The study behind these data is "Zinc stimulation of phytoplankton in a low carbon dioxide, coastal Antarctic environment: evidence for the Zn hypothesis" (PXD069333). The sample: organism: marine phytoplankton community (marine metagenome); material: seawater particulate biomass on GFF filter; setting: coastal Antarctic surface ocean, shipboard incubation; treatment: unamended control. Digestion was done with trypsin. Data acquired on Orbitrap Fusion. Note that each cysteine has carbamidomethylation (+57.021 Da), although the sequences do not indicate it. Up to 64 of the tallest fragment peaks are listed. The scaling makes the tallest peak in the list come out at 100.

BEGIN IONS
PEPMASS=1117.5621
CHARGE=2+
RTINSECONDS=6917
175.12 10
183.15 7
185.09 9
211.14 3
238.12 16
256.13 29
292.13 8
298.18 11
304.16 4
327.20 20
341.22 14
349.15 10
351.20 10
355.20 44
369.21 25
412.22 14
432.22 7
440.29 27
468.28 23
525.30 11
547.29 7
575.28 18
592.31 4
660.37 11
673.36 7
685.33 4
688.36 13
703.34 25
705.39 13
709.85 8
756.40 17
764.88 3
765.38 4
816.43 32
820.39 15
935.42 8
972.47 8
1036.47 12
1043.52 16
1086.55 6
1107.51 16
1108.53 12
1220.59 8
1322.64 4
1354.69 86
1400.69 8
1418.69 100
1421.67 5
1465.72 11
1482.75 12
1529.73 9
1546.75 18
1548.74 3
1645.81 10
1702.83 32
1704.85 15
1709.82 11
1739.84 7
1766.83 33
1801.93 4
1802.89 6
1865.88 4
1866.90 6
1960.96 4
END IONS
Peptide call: not identified